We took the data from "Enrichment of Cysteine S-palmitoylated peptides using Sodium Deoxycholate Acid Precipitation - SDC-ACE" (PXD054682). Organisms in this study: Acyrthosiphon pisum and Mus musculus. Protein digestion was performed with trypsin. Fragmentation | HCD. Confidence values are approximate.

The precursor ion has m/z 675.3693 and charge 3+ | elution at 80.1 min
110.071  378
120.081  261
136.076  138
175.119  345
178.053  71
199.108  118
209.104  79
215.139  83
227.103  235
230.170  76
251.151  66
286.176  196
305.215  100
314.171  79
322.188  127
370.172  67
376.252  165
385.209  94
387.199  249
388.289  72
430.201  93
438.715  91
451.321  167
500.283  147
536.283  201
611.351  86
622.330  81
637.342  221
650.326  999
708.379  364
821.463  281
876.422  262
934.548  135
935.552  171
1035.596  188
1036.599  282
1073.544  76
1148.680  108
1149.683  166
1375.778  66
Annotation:
y1 +R	175.119
y3 +PD	387.199
y4 +L	500.283
y5 +H	637.342
y6 +A	708.379
y7 +I	821.463
y8 +L	934.548
y9 +T	1035.596
y10 +L	1148.680
b1 +[+304.2071]-A	376.252
b2 +C[+57.0215]	536.283
b3 +N	650.326
b5 +PE	876.422
y3-NH3	370.172
a3	622.330
internal PE-CO	199.108
internal AH	209.104
internal LT	215.139
internal PE	227.103
internal HL	251.151
internal IAH	322.188
Imm-H	110.071
intact tag	305.215
Candidate: [+304.2071]-AC[+57.0215]NPELTLIAHLPDR - 99%
Chemical formula: C82[13C]7H147N23[15N]2O26S | Theoretical neutral mass: 2023.0845 Da | Precursor mass error: +0.8 ppm | Explained intensity: 70% | Cleavages seen: 12 of 14 | Taxon: Mus musculus | Neutral mass: 2023.086 Da